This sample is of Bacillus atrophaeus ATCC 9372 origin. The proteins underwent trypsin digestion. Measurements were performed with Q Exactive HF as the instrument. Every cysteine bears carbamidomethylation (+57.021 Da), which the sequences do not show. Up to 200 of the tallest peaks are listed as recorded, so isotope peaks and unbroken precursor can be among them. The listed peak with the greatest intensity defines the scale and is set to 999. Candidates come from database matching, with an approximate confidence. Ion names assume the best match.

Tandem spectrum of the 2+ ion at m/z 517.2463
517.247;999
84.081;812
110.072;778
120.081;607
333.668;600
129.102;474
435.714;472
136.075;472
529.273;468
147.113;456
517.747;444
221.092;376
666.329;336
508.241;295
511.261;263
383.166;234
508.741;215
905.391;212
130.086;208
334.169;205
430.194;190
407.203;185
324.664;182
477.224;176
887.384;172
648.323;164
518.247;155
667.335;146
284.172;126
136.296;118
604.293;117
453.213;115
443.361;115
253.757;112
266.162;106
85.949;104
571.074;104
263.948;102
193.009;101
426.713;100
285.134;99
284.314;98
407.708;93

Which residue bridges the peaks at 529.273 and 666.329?
With a residue mass of 137.059, histidine (H) matches the gap of 137.056.

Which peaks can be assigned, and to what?
y1 +K: 147.113
y2 +H: 284.172
y5 +GTS: 529.273
y6 +H: 666.329
y6(2+): 333.668
y7(2+) +F: 407.203
y8(2+) +G: 435.714
b2 +YG: 221.092
b8: 887.384
y1-18: 129.102
y1-17: 130.086
y2-18: 266.162
y5-18: 511.261
y6-18: 648.323
y6-18(2+): 324.664
y8-18(2+): 426.713
prec-18(2+): 508.241
prec(2+): 517.247
internal-FH: 285.134
internal-HGTS: 383.166
imm. K-17: 84.081
imm. H: 110.072
imm. F: 120.081
imm. Y: 136.075
y6(2+) M+1: 334.169
y7(2+) M+1: 407.708
prec-18(2+) M+1: 508.741
prec(2+) M+1: 517.747
prec(2+) M+2: 518.247
y6 M+1: 667.335

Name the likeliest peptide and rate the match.
1. YGFHGTSHK - 0.99